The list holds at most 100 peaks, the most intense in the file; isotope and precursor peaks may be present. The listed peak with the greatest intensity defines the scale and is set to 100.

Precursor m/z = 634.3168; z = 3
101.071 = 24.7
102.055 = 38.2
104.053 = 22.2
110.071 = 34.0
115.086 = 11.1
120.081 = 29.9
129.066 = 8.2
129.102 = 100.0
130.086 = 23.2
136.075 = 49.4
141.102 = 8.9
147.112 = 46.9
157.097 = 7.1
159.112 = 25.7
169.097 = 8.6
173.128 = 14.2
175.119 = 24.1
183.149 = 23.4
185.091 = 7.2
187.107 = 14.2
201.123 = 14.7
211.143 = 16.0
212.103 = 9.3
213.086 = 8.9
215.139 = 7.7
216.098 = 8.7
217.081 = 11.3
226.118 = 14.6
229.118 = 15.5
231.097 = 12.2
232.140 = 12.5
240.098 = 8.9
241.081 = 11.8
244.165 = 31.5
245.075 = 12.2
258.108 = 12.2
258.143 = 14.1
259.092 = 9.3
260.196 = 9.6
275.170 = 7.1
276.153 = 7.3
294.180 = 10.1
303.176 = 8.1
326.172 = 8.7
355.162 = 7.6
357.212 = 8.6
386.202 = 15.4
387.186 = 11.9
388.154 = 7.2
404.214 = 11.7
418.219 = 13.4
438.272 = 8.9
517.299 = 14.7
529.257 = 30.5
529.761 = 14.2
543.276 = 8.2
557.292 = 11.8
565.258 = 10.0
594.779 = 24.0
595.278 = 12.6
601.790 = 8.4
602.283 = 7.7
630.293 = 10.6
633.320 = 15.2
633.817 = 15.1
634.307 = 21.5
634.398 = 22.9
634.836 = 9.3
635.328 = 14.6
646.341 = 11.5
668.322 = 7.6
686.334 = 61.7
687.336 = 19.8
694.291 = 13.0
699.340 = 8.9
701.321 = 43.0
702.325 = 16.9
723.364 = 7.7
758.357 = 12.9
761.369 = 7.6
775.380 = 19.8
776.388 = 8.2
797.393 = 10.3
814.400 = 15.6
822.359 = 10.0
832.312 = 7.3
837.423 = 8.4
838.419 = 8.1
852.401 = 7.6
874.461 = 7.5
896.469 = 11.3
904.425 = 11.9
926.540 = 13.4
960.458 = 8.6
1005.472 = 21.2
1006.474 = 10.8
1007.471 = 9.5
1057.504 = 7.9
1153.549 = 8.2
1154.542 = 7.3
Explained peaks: 147.112 is y1 +K | 276.153 is y2 +E | 404.214 is y3 +Q | 517.299 is y4 +I | 646.341 is y5 +E | 775.380 is y6 +E | 904.425 is y7 +E | 1005.472 is y8 +T | 357.212 is b3 +KID | 557.292 is b5 +EA | 686.334 is b6 +E | 896.469 is b8 +PL | 129.102 is y1-H2O | 130.086 is y1-NH3 | 258.143 is y2-H2O | 386.202 is y3-H2O | 387.186 is y3-NH3 | 758.357 is y6-NH3 | 699.340 is y12-H2O²⁺ | 668.322 is b6-H2O | 101.071 is immonium Q | 102.055 is immonium E | 687.336 is b6 13C | 776.388 is y6 13C | 1006.474 is y8 13C | 1007.471 is y8 13C2
Suggested sequence: KIDEAEPLTEEEIQEK (very strong, 99%)
Elemental formula: C81H133N19O33; Monoisotopic mass: 1899.9313 Da; Cleavages seen: 11 of 15; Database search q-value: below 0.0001; From protein: Chromatin-remodeling complex ATPase chain Iswi (Iswi, Q24368); Protein positions: 774-789; Neutral mass: 1899.929 Da

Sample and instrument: Organism of origin: Drosophila melanogaster. Enzyme: trypsin. Fragmentation was carried out by HCD, with Q Exactive as the instrument.